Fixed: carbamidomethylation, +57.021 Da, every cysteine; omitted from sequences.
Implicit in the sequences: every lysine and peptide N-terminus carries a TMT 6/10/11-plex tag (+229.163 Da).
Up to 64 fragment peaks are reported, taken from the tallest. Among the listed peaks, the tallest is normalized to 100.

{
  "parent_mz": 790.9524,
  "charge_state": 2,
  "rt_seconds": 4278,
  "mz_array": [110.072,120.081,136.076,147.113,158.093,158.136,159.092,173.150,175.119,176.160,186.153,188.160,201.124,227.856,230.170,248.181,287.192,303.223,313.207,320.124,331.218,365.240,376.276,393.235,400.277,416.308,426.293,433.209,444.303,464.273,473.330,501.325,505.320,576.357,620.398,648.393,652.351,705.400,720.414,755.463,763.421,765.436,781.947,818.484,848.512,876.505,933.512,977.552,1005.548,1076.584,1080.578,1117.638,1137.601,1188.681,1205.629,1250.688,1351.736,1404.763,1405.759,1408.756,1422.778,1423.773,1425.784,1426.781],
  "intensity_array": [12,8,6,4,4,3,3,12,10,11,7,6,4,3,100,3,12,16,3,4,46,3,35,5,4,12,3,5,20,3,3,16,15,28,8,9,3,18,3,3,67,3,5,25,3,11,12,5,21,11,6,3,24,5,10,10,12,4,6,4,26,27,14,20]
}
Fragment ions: 376.276 y1 +K, 505.320 y2 +E, 576.357 y3 +A, 705.400 y4 +E, 818.484 y5 +I, 933.512 y6 +D, 1080.578 y7 +F, 1137.601 y8 +G, 1250.688 y9 +I, 331.218 b1 +T, 444.303 b2 +I, 501.325 b3 +G, 648.393 b4 +F, 763.421 b5 +D, 876.505 b6 +I, 1005.548 b7 +E, 1076.584 b8 +A, 1205.629 b9 +E, 426.293 b2-H2O, 303.223 a1, 416.308 a2, 473.330 a3, 620.398 a4, 848.512 a6, 977.552 a7, 781.947 precursor-H2O^2+, 320.124 int GFD, 433.209 int IGFD, 120.081 imm(F), 230.170 cleaved tag
Potential peptides:
1) TIGFDIEAEK, 99%
Mods: only the fixed ones
Formula: C66[13C]8H119N13[15N]2O22
Calculated monoisotopic mass: 1579.8863 Da
Matched intensity: 69%
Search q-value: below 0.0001
Source protein: T-complex protein 1 subunit theta (CCT8, Q7K3J0)
Species: Drosophila melanogaster
Order taken from the database: none

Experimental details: The sample was sourced from Drosophila melanogaster. Sample conditions: extract: iPOND streptavidin pull-down of EdU-labelled nascent chromatin; multiplexed conditions: EdU pulse and thymidine chase replicates. Proteolytic enzyme: trypsin. Tandem mass spectra were obtained by HCD.